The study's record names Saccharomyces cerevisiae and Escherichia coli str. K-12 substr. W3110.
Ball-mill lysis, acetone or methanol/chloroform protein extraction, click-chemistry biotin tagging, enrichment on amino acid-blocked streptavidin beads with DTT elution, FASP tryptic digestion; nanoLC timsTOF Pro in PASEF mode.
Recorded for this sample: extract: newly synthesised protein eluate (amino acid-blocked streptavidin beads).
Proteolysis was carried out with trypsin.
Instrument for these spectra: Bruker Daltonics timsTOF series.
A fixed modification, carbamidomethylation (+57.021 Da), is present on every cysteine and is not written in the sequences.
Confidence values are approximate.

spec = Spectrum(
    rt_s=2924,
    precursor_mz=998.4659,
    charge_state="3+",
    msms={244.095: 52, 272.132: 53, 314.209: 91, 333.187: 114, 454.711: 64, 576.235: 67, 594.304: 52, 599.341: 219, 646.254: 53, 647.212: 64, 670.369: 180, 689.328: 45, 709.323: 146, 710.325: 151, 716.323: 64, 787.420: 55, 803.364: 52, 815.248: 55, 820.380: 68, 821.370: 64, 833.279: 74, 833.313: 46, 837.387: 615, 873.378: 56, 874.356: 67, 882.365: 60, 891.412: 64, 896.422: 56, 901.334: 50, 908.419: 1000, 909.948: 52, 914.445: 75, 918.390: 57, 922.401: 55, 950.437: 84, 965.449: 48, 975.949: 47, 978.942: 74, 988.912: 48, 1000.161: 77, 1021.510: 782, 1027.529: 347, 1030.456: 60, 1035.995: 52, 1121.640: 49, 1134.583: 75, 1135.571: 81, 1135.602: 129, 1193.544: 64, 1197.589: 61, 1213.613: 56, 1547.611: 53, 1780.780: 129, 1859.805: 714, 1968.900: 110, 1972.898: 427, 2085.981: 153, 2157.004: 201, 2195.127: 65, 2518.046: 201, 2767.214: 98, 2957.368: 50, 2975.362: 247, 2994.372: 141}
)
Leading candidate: LLSPSTADEIWNECNELLAQDNFSAR
How sure: 99%
Modifications: only the fixed ones | Error: -3.8 ppm | Intensity explained: 65% | Backbone bonds with an ion: 15 of 25 | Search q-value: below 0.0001 | Taxon: Escherichia coli | Neutral mass: 2992.376 Da
Assigned peaks:
ion	m/z
b3	314.209
y3	333.187
y8(2+)	454.711
y5	594.304
b6	599.341
b7	670.369
y12(2+)	689.328
y6	709.323
y7	837.387
y8-NH3	891.412
b9-H2O	896.422
y8	908.419
b9	914.445
y9	1021.510
b10	1027.529
y10	1134.583
b11	1213.613
y15	1780.780
b16	1859.805
b17	1972.898
b18	2085.981
b19	2157.004
y24	2767.214